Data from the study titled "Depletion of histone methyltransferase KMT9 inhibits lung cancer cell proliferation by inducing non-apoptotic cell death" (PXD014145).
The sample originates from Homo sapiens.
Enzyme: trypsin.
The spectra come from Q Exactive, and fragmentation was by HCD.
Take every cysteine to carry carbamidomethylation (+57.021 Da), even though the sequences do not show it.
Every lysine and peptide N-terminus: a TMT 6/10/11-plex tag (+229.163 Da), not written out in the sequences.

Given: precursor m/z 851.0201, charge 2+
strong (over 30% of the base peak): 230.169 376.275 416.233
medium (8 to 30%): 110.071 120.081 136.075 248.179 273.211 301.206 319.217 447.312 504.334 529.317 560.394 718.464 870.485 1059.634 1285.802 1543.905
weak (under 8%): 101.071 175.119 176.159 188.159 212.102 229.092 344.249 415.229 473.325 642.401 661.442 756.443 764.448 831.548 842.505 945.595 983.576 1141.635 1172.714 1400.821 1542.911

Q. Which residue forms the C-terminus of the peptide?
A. K (lysine).

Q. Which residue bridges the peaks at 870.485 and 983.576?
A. Taking the difference yields 113.091, in agreement with leucine or isoleucine (L/I), residue mass 113.084.

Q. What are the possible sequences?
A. ADLINNLGTIAK
Certainty: confident
Lower-ranked matches: none in contention

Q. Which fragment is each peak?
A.
229.09	int. NN
230.17	cleaved tag
273.21	a1
301.21	b1
376.28	y1
416.23	b2
447.31	y2
529.32	b3
560.39	y3
642.40	b4
661.44	y4
718.46	y5
756.44	b5
831.55	y6
842.51	prec-NH3++
870.49	b6
945.60	y7
983.58	b7
1059.63	y8
1141.64	b9
1172.71	y9
1285.80	y10
1400.82	y11

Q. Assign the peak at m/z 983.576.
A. The ion observed at m/z 983.576 is b7. It represents the first 7 residues (ADLINNL), charge 1+.

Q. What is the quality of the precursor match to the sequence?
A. theoretical_mz=851.0192; error=+1.1 ppm.

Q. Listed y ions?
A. y1, y2, y3, y4, y5, y6, y7, y8, y9, y10 and y11.

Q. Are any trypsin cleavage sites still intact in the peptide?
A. None.